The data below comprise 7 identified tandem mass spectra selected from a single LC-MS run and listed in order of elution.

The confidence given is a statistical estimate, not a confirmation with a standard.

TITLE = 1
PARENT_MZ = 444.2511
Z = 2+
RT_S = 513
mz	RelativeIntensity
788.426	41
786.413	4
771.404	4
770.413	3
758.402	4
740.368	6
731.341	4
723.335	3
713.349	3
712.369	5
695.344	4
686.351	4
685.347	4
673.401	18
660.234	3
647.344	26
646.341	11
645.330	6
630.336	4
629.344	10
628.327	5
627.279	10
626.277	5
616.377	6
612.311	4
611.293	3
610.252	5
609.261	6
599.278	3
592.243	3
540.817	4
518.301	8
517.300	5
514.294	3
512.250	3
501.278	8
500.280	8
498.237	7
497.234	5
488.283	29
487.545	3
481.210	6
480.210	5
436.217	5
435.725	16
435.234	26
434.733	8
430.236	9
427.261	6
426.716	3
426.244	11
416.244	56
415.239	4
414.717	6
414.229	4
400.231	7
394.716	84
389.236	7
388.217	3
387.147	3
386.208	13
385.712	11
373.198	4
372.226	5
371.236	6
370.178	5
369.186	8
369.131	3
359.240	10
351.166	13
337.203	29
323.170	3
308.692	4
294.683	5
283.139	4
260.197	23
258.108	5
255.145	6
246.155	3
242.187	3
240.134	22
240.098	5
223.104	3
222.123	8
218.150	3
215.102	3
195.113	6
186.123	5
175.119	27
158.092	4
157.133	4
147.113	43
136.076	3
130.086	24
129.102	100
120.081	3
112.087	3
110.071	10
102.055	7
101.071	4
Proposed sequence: KAEAEAIR (confidence 90%)
Mods: none | Precursor error: +0.5 ppm | Organism: Akkermansia muciniphila
Peak annotations:
* 175.119 = y1
* 359.240 = y3
* 488.283 = y4
* 158.092 = y1-NH3
* 102.055 = immonium E
* 112.087 = immonium R-NH3

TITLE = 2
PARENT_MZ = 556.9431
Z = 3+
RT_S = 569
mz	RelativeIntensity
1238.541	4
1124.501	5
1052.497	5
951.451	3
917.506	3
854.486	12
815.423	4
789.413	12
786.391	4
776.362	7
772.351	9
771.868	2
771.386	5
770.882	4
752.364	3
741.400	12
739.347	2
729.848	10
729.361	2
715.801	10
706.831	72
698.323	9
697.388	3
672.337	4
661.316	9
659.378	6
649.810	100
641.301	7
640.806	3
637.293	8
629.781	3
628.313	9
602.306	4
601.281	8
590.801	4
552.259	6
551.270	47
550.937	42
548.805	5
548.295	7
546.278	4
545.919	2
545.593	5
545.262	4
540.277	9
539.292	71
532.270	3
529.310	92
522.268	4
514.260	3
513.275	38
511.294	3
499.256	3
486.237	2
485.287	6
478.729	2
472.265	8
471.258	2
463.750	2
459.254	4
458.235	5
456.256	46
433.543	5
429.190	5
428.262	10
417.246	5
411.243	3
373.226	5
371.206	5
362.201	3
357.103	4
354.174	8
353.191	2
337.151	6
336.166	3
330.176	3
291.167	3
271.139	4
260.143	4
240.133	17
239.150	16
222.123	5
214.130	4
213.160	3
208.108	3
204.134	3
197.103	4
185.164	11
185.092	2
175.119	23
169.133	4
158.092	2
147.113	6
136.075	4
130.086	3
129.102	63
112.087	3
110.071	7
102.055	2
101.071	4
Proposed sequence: QKNPSGTYRPSYDR (confidence 99%)
Mods: none | Precursor error: +3.5 ppm | Organism: Akkermansia muciniphila
Peak annotations:
* 175.119 = y1
* 637.293 = y5
* 478.729 = y7++
* 601.281 = y10++
* 649.810 = y11++
* 433.543 = y11+++
* 706.831 = y12++
* 770.882 = y13++
* 371.206 = b3
* 158.092 = y1-NH3
* 776.362 = y6-NH3
* 640.806 = y11-H2O++
* 641.301 = y11-NH3++
* 698.323 = y12-NH3++
* 239.150 = b2-H2O
* 240.133 = b2-NH3
* 353.191 = b3-H2O
* 354.174 = b3-NH3
* 101.071 = a1
* 550.937 = prec-H2O+++
* 551.270 = prec-NH3+++
* 112.087 = immonium R-NH3
* 136.075 = immonium Y
* 771.386 = y13++ iso1
Apparently also in the isolation window: MKIISGTAHR (2+), giving b2 260.143, b3 373.226, y6 628.313, y7 741.400, y8 854.486

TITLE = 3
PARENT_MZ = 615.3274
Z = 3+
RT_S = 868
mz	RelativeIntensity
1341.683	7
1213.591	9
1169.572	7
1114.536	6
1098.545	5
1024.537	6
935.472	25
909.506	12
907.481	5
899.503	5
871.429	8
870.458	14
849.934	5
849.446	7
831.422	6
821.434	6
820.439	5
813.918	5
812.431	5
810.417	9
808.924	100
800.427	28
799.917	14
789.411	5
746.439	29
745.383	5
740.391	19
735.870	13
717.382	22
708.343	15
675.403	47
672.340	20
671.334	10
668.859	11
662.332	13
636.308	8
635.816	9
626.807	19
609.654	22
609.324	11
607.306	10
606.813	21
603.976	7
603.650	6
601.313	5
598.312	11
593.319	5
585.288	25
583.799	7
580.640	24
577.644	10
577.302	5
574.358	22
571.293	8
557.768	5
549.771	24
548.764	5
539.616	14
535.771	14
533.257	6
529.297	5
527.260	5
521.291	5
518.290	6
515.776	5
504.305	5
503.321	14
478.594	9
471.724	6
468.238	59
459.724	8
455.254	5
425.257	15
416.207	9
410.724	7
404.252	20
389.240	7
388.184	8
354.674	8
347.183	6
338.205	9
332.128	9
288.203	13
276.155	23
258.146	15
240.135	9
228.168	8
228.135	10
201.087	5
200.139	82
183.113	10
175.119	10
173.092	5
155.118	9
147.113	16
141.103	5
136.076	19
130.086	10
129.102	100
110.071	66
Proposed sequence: NIHRLGEDYATAVKEK (confidence 99%)
Mods: none | Precursor error: +0.8 ppm | Organism: Akkermansia muciniphila
Peak annotations:
* 147.113 = y1
* 276.155 = y2
* 404.252 = y3
* 503.321 = y4
* 574.358 = y5
* 675.403 = y6
* 338.205 = y6++
* 746.439 = y7
* 909.506 = y8
* 455.254 = y8++
* 1024.537 = y9
* 577.302 = y10++
* 662.332 = y12++
* 740.391 = y13++
* 808.924 = y14++
* 539.616 = y14+++
* 228.135 = b2
* 521.291 = b4
* 820.439 = b7
* 410.724 = b7++
* 935.472 = b8
* 468.238 = b8++
* 1098.545 = b9
* 549.771 = b9++
* 1169.572 = b10
* 585.288 = b10++
* 635.816 = b11++
* 671.334 = b12++
* 849.446 = b15++
* 129.102 = y1-H2O
* 130.086 = y1-NH3
* 258.146 = y2-H2O
* 799.917 = y14-H2O++
* 347.183 = b3-H2O
* 459.724 = b8-NH3++
* 626.807 = b11-H2O++
* 200.139 = a2
* 907.481 = a8
* 609.324 = prec-H2O+++
* 609.654 = prec-NH3+++
* 173.092 = int. AT
* 110.071 = immonium H
* 136.076 = immonium Y

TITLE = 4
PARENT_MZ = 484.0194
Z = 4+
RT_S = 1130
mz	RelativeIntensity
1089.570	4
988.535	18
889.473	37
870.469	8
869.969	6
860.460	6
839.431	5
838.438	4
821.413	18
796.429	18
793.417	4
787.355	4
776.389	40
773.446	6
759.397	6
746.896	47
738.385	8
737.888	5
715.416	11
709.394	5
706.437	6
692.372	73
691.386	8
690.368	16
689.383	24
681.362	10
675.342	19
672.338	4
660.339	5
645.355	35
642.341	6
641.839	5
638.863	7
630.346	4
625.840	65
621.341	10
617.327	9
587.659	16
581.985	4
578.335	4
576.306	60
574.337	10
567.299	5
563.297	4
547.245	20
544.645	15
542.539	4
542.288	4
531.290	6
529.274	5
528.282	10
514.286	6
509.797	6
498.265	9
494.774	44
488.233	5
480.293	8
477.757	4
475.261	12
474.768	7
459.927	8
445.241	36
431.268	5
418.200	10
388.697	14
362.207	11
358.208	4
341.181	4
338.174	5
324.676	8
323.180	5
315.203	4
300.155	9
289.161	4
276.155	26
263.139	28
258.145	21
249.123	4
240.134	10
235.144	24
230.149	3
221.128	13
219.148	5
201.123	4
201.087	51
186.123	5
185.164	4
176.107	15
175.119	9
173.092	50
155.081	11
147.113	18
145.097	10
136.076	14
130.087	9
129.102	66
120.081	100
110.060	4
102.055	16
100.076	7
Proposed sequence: ATEFRINVTQKPSGVSAK (confidence 90%)
Mods: none | Precursor error: +2.9 ppm | Organism: Akkermansia muciniphila
Peak annotations:
* 147.113 = y1
* 645.355 = y7
* 323.180 = y7++
* 773.446 = y8
* 544.645 = y15+++
* 587.659 = y16+++
* 621.341 = y17+++
* 173.092 = b2
* 129.102 = y1-H2O
* 130.087 = y1-NH3
* 201.123 = y2-NH3
* 155.081 = b2-H2O
* 145.097 = a2
* 102.055 = immonium E
* 120.081 = immonium F
Apparently also in the isolation window: AEVYVLTKEEGGR (3+), giving y1 175.119, b2 201.087, y3 289.161, b3 300.155, y5 547.245, y6 675.342, y7 776.389, y8 889.473, y9 988.535

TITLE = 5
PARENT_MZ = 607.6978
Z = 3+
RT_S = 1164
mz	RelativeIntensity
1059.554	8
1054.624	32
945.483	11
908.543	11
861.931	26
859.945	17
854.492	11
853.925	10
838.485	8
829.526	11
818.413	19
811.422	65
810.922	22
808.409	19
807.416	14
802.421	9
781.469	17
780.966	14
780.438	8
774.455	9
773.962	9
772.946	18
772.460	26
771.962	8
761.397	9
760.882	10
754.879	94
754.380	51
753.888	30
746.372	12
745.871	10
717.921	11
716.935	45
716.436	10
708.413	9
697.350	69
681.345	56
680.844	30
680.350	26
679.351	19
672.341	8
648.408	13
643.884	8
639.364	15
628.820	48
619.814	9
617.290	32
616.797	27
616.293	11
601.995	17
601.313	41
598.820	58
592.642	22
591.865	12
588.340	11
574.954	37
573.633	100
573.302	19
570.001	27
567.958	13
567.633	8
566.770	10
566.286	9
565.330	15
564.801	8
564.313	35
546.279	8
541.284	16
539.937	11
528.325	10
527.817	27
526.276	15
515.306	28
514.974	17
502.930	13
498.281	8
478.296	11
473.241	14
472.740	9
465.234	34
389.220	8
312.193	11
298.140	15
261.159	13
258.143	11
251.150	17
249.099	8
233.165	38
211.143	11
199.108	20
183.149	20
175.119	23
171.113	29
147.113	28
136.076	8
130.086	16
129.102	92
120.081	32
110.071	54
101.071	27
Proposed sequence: LFQHLKPQLKEALQK (confidence 99%)
Mods: none | Precursor error: +2.4 ppm | Organism: Akkermansia muciniphila
Peak annotations:
* 147.113 = y1
* 588.340 = y5
* 716.436 = y6
* 829.526 = y7
* 1054.624 = y9
* 527.817 = y9++
* 591.865 = y10++
* 648.408 = y11++
* 716.935 = y12++
* 478.296 = y12+++
* 780.966 = y13++
* 854.492 = y14++
* 570.001 = y14+++
* 261.159 = b2
* 389.220 = b3
* 526.276 = b4
* 639.364 = b5
* 773.962 = b13++
* 129.102 = y1-H2O
* 130.086 = y1-NH3
* 258.143 = y2-NH3
* 771.962 = y13-H2O++
* 772.460 = y13-NH3++
* 708.413 = b12-H2O++
* 233.165 = a2
* 498.281 = a4
* 101.071 = immonium Q
* 110.071 = immonium H
* 120.081 = immonium F
* 781.469 = y13++ iso1

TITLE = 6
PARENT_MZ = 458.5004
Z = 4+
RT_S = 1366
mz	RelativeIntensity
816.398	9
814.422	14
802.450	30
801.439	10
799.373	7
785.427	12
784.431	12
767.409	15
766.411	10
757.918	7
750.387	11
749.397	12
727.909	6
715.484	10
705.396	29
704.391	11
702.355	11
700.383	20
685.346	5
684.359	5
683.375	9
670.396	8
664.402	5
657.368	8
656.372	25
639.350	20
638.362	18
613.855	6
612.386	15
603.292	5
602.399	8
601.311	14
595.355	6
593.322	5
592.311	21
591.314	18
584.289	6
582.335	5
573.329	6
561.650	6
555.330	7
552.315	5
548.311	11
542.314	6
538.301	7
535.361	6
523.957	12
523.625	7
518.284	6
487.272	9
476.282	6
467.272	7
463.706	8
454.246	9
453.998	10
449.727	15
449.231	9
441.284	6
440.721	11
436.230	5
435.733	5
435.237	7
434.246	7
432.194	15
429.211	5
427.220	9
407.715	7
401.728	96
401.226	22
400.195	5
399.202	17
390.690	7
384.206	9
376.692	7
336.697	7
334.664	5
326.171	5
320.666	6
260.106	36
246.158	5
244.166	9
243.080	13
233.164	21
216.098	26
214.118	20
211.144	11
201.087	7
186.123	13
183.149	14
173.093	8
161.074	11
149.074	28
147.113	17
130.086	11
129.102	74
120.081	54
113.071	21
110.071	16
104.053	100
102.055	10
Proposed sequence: GMKDVHEELKEFIKK (confidence 99%)
Mods: none | Precursor error: +0.8 ppm | Organism: Akkermansia muciniphila
Peak annotations:
* 147.113 = y1
* 535.361 = y4
* 664.402 = y5
* 582.335 = y9++
* 434.246 = y10+++
* 467.272 = y11+++
* 757.918 = y12++
* 548.311 = y13+++
* 432.194 = b4
* 334.664 = b6++
* 463.706 = b8++
* 584.289 = b10++
* 129.102 = y1-H2O
* 130.086 = y1-NH3
* 573.329 = y9-H2O++
* 749.397 = y12-NH3++
* 161.074 = a2
* 453.998 = prec-H2O++++
* 454.246 = prec-NH3++++
* 102.055 = immonium E
* 104.053 = immonium M
* 110.071 = immonium H
* 120.081 = immonium F

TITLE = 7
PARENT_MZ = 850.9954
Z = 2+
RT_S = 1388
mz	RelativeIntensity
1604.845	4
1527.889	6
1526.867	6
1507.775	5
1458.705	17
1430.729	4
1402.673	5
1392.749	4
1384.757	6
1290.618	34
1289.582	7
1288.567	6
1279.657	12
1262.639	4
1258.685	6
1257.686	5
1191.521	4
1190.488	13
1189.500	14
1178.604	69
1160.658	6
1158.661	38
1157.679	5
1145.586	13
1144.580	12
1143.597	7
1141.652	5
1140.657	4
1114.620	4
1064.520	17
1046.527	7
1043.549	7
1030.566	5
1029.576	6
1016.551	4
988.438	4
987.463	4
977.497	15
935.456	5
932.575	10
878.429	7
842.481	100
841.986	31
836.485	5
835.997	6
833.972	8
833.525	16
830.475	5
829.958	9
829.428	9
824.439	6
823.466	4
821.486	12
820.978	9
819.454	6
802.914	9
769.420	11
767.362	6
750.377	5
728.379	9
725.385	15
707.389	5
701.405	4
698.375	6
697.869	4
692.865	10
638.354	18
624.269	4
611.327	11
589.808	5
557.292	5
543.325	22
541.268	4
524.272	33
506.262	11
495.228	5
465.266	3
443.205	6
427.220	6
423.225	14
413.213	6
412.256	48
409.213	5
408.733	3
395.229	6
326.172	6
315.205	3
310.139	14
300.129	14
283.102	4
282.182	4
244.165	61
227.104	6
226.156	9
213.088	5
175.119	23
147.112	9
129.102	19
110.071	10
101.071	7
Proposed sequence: VSLSRPELFKQQLR (confidence 99%)
Mods: none | Precursor error: +1.7 ppm | Organism: Akkermansia muciniphila
Peak annotations:
* 175.119 = y1
* 932.575 = y7
* 1158.661 = y9
* 701.405 = y11++
* 543.325 = b5
* 769.420 = b7
* 1029.576 = b9
* 1157.679 = b10
* 707.389 = b12++
* 1526.867 = b13
* 1141.652 = y9-NH3
* 1384.757 = y11-NH3
* 282.182 = b3-H2O
* 841.986 = prec-H2O++
* 842.481 = prec-NH3++
* 101.071 = immonium Q

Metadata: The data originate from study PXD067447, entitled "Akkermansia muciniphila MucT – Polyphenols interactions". Species: Akkermansia muciniphila ATCC BAA-835. The sample: strain: MucT (ATCC BAA-835); material: cells; medium: basal medium; treatment: vehicle control; time: 21 h. Enzymatic digestion was performed using trypsin. Fragment spectra were generated by HCD and measured on Orbitrap Exploris 480.